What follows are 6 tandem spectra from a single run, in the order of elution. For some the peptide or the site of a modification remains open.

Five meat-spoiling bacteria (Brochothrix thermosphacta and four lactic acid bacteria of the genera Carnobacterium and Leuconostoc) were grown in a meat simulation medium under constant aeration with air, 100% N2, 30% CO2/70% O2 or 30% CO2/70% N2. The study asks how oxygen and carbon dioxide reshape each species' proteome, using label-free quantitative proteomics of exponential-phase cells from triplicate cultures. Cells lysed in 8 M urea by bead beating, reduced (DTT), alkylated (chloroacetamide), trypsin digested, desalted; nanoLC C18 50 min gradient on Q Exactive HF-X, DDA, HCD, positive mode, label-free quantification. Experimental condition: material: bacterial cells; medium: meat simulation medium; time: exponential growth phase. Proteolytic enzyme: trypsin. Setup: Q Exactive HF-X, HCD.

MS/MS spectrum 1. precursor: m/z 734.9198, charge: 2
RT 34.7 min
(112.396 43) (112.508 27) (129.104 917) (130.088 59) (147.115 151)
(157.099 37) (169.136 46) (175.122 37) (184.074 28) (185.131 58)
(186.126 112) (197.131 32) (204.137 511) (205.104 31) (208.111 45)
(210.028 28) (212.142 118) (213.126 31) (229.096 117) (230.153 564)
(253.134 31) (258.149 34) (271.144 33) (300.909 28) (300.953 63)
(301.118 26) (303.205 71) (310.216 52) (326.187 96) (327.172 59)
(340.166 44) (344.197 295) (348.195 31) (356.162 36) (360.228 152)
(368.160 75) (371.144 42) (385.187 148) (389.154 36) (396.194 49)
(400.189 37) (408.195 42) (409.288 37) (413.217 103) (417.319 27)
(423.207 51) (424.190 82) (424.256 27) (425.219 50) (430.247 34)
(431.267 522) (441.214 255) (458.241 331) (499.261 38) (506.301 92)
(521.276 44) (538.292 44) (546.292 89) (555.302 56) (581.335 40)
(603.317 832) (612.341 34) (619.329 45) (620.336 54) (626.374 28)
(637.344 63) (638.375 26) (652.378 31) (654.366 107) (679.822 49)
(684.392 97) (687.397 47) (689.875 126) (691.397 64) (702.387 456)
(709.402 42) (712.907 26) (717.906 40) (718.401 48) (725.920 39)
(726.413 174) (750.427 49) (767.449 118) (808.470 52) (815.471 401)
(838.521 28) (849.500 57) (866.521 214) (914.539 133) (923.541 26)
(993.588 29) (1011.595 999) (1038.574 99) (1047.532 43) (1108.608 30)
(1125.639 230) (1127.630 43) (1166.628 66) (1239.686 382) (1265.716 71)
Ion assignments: 147.115 [y1 +K], 204.137 [y2 +G], 303.205 [y3 +V], 360.228 [y4 +G], 431.267 [y5 +A], 546.292 [y6 +D], 603.317 [y7 +G], 702.387 [y8 +V], 815.471 [y9 +L], 914.539 [y10 +V], 1011.595 [y11 +P], 506.301 [y11²⁺], 1125.639 [y12 +N], 1239.686 [y13 +N], 684.392 [y14²⁺ +K], 230.153 [b2 +TK], 344.197 [b3 +N], 458.241 [b4 +N], 654.366 [b6 +PV], 767.449 [b7 +L], 866.521 [b8 +V], 923.541 [b9 +G], 1038.574 [b10 +D], 555.302 [b11²⁺ +A], 1166.628 [b12 +G], 129.104 [y1-H2O], 130.088 [y1-NH3], 186.126 [y2-H2O], 993.588 [y11-H2O], 1108.608 [y12-NH3], 212.142 [b2-H2O], 213.126 [b2-NH3], 326.187 [b3-H2O], 327.172 [b3-NH3], 441.214 [b4-NH3], 637.344 [b6-NH3], 750.427 [b7-NH3], 849.500 [b8-NH3], 430.247 [a4], 626.374 [a6], 838.521 [a8], 157.099 [VG internal], 169.136 [PV-CO internal], 197.131 [PV internal], 229.096 [NN internal], 301.118 [GDAG internal], 310.216 [PVL internal], 409.288 [PVLV internal], 425.219 [NNPV internal], 581.335 [PVLVGD internal]
Top hit: TKNNPVLVGDAGVGK (confidence 99%)
Formula: C63H109N19O21
Share of listed intensity explained: 79%

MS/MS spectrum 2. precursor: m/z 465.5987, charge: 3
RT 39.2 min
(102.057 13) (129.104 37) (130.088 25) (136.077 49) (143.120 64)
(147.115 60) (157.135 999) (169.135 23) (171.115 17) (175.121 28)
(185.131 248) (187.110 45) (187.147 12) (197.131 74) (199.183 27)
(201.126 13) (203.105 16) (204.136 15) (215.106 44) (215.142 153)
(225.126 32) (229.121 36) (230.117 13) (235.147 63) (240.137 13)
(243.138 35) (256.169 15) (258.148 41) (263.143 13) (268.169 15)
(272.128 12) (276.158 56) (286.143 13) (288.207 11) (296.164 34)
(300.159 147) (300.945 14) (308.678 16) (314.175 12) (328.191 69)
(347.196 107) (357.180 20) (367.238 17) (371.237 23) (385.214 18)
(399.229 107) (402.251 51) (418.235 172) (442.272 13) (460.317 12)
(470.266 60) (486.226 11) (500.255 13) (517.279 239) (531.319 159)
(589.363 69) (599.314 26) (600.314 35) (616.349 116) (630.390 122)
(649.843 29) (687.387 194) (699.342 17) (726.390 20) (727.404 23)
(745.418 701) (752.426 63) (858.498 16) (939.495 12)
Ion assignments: 147.115 [y1 +K], 726.390 [y6], 939.495 [y8 +NV], 129.104 [y1-H2O], 130.088 [y1-NH3], 199.183 [a2]
Top hit: IITQNVDDLHVK (confidence 60%); else anything else (confidence 40%)

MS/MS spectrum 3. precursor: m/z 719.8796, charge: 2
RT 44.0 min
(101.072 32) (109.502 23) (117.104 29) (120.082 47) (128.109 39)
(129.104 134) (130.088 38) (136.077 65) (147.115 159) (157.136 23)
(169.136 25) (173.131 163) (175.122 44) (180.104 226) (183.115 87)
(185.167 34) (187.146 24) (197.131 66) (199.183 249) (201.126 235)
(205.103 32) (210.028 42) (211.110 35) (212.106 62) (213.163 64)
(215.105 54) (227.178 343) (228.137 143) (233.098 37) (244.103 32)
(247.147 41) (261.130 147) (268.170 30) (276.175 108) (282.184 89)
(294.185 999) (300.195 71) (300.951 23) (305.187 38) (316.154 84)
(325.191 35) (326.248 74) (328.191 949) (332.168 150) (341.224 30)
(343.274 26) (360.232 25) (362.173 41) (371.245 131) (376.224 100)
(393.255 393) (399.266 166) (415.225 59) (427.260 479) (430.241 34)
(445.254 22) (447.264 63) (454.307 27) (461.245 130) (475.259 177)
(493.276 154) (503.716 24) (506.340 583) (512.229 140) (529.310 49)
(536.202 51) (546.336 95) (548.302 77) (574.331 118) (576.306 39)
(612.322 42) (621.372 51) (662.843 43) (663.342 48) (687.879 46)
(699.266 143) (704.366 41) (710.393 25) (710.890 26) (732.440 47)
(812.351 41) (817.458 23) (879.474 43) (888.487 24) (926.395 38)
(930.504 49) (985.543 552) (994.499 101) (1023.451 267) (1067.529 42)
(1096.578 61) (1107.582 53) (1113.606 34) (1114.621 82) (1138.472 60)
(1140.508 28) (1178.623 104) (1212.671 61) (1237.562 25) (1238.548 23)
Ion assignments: 147.115 [y1 +K], 305.187 [y3 +GT], 376.224 [y4 +A], 732.440 [y8], 879.474 [y9 +M(+15.99)], 994.499 [y10 +D], 1107.582 [y11 +L], 1178.623 [y12 +A], 261.130 [b2 +LM(+15.99)], 332.168 [b3 +A], 445.254 [b4 +L], 129.104 [y1-H2O], 130.088 [y1-NH3], 930.504 [y10-CH4SO], 1114.621 [y12-CH4SO], 197.131 [b2-CH4SO], 268.170 [b3-CH4SO], 687.879 [precursor-CH4SO²⁺]
Top hit: LM(+15.99)ALDM(+15.99)GSLVAGTK (confidence 90%)
Formula: C60H107N15O21S2
Share of listed intensity explained: 13%
Further peaks fit a co-eluting peptide: LIVQPALQEAGTAK (2+, m/z 719.93): 227.178 [b2], 326.248 [b3], 447.264 [y5], 454.307 [b4], 576.306 [y6], 704.366 [y7], 888.487 [y9], 985.543 [y10], 1113.606 [y11], 1212.671 [y12]

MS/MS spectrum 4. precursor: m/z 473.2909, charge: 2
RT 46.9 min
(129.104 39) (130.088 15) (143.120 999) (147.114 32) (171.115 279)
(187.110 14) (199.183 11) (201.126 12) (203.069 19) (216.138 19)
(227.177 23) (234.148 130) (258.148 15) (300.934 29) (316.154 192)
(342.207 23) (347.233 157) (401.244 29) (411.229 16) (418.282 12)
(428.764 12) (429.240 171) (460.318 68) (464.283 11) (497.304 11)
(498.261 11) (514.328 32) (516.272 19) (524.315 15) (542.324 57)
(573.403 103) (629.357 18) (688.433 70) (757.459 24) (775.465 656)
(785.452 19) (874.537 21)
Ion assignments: 147.114 [y1 +K], 234.148 [y2 +S], 347.233 [y3 +L], 460.318 [y4 +L], 573.403 [y5 +L], 688.433 [y6 +D], 775.465 [y7 +S], 874.537 [y8 +V], 171.115 [b2 +AV], 258.148 [b3 +S], 129.104 [y1-H2O], 130.088 [y1-NH3], 216.138 [y2-H2O], 757.459 [y7-H2O], 428.764 [y8-H2O²⁺], 143.120 [a2], 464.283 [precursor-H2O²⁺], 187.110 [VS internal], 199.183 [LL-CO internal], 201.126 [LS internal], 203.069 [SD internal], 227.177 [LL internal], 316.154 [SDL internal], 342.207 [DLL internal], 429.240 [SDLL internal]
Top hit: AVSDLLLSK (confidence 99%)
Formula: C42H76N10O14
Share of listed intensity explained: 92%

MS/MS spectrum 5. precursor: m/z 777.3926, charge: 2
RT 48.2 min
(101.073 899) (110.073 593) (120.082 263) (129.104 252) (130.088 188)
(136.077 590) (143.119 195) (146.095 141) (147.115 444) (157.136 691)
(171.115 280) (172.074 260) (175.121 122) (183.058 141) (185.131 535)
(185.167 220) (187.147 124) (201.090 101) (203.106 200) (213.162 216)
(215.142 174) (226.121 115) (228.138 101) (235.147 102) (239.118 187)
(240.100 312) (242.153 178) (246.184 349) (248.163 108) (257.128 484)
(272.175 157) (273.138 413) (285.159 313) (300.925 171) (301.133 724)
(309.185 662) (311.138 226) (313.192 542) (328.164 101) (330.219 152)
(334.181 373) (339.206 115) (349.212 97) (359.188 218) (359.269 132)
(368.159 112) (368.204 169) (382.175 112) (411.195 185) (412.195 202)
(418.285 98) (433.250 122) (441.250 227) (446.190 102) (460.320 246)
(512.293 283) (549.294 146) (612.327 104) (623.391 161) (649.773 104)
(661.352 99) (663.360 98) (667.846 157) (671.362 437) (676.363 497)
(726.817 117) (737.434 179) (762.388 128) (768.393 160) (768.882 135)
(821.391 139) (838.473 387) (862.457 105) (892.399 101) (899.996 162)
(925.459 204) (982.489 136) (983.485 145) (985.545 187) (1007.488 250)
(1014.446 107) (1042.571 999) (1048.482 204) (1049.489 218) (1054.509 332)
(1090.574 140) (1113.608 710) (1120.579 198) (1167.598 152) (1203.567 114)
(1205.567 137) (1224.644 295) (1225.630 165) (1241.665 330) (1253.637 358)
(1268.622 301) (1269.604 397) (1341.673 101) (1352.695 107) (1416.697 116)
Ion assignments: 147.115 [y1 +K], 248.163 [y2 +T], 349.212 [y3 +T], 549.294 [y5 +AE], 862.457 [y8 +AEI], 1090.574 [y10 +DL], 1253.637 [y11 +Y], 1416.697 [y12 +Y], 301.133 [b2 +HY], 382.175 [b6²⁺], 892.399 [b7 +E], 1205.567 [b10 +IAE], 129.104 [y1-H2O], 130.088 [y1-NH3], 446.190 [b3-H2O], 273.138 [a2], 768.882 [precursor-NH3²⁺], 110.073 [H immonium], 136.077 [Y immonium]
Top hit: HYYDLAEIAETTK (confidence 90%)
Formula: C70H104N16O24
Share of listed intensity explained: 20%
Further peaks fit a co-eluting peptide: ALQQAGFTNYTIVK (2+, m/z 777.43): 185.131 [b2], 246.184 [y2], 313.192 [b3], 359.269 [y3], 441.250 [b4], 460.320 [y4], 838.473 [y7], 985.545 [y8], 1042.571 [y9], 1113.608 [y10], 1241.665 [y11]

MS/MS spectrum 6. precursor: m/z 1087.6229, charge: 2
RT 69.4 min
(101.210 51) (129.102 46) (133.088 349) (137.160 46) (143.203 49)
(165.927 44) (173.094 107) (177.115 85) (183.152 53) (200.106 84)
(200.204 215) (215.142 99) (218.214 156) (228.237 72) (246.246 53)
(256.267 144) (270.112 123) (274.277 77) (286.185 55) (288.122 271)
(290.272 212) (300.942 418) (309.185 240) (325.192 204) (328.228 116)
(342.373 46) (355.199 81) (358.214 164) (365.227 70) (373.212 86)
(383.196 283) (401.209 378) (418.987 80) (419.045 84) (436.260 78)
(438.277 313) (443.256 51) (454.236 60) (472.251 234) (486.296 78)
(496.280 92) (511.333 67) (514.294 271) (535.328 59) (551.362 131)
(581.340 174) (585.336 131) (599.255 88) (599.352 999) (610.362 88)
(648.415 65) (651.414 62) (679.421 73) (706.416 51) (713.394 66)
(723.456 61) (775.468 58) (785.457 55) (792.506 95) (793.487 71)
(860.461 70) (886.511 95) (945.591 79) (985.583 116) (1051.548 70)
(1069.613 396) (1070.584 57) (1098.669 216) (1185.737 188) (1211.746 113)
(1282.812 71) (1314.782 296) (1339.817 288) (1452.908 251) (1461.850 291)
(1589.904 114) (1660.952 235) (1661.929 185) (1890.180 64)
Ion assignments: 365.227 [y3 +AFK], 436.260 [y4 +A], 535.328 [y5 +V], 648.415 [y6 +I], 1185.737 [y11], 1314.782 [y12 +E], 1461.850 [y13 +F], 1589.904 [y14 +Q], 1660.952 [y15 +A], 288.122 [b3 +ADT], 401.209 [b4 +L], 514.294 [b5 +I], 585.336 [b6 +A], 713.394 [b7 +Q], 860.461 [b8 +F], 129.102 [y1-H2O], 985.583 [y18-H2O²⁺], 270.112 [b3-H2O], 383.196 [b4-H2O], 496.280 [b5-H2O], 373.212 [a4], 486.296 [a5], 328.228 [TLI internal], 443.256 [DTLI internal], 651.414 [PLEVIV internal]
Top hit: ADTLIAQFEVPLEVIVAAFK (confidence 99%)
Formula: C103H164N22O29
Share of listed intensity explained: 32%